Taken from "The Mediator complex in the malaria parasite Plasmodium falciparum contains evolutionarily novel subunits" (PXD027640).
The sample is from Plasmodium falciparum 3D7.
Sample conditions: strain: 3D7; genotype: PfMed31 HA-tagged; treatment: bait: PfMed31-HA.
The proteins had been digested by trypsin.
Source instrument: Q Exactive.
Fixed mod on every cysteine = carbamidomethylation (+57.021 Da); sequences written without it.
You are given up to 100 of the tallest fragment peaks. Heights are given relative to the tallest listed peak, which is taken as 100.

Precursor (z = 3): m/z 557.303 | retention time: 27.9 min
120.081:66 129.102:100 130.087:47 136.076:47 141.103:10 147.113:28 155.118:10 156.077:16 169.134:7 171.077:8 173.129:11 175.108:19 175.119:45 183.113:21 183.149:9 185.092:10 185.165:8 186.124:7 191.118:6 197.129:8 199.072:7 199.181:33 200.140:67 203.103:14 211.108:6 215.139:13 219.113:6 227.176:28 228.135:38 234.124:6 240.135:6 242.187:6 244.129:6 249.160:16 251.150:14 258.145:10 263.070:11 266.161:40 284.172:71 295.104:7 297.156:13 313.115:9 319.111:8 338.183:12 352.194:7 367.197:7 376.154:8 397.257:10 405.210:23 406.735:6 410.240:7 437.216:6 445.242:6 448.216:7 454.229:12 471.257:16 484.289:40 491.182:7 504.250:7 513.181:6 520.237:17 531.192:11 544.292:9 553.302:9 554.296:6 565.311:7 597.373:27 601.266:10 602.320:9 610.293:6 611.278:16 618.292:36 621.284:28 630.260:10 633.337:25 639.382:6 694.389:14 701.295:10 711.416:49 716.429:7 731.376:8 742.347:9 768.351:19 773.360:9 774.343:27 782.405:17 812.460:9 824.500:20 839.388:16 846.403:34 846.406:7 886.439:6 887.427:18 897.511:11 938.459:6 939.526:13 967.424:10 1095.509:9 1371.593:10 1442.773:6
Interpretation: NLKDM[Oxidation]IDINLSIHK
ID confidence: confident, 99%
Lower-ranked matches: n/a
PTMs: oxidation on M5
Monoisotopic mass: 1668.8869 Da
Intensity explained: 45%
Backbone bonds with an ion: 11 of 13
From protein: High molecular weight rhoptry protein 2 (RhopH2, C0H571)
Protein's organism: Plasmodium falciparum
Neutral mass: 1668.887 Da
Order not shown by the fragments: N1-L2, K3-D4
What each peak is:
* 129.10 = y1-H2O
* 130.09 = y1-NH3
* 147.11 = y1
* 200.14 = a2
* 211.11 = b2-NH3
* 228.14 = b2
* 266.16 = y2-H2O
* 284.17 = y2
* 338.18 = int(SIH)
* 376.15 = int(DM[Oxidation]I)
* 397.26 = y3
* 454.23 = b4-NH3
* 471.26 = b4
* 484.29 = y4
* 491.18 = int(DM[Oxidation]ID)
* 504.25 = int(LKDM[Oxidation])
* 554.30 = b5-CH4SO
* 597.37 = y5
* 601.27 = b5-NH3
* 618.29 = b5
* 694.39 = y6-NH3
* 711.42 = y6
* 731.38 = b6
* 782.41 = b7-CH4SO
* 824.50 = y7
* 846.40 = b7
* 939.53 = y8
* 1442.77 = y12